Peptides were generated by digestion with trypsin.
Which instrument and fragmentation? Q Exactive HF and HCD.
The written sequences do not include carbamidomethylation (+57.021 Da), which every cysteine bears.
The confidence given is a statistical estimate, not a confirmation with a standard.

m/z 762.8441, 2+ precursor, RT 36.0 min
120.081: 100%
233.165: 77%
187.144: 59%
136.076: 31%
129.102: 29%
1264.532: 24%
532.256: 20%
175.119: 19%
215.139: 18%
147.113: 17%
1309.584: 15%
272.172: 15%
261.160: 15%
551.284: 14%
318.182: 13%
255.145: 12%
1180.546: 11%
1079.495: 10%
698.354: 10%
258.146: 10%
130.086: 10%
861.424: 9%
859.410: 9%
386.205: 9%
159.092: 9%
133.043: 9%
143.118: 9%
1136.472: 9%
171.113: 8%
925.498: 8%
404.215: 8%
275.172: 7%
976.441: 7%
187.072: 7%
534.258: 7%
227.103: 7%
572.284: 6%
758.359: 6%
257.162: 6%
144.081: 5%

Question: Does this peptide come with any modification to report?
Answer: No modifications to list.

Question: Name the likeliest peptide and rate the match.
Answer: FIGACDYFFEQK
Probability correct: 0.99

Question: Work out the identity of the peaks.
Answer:
120.081	imm. F
233.165	a2
136.076	imm. Y
129.102	y1-H2O
1264.532	y10
147.113	y1
261.160	b2
551.284	y4
318.182	b3
698.354	y5
258.146	y2-NH3
130.086	y1-NH3
861.424	y6
386.205	y3-H2O
133.043	imm. C(cam)
143.118	internal IG-CO
1136.472	y8
171.113	internal IG
404.215	y3
275.172	y2
976.441	y7
534.258	y4-NH3
257.162	y2-H2O

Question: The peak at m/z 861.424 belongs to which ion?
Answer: m/z: 861.424 | Ion: y6 | Description: the last 6 residues (YFFEQK), charge 1+

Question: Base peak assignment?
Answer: The ion at m/z 120.081 is imm. F, corresponding to the immonium ion of phenylalanine.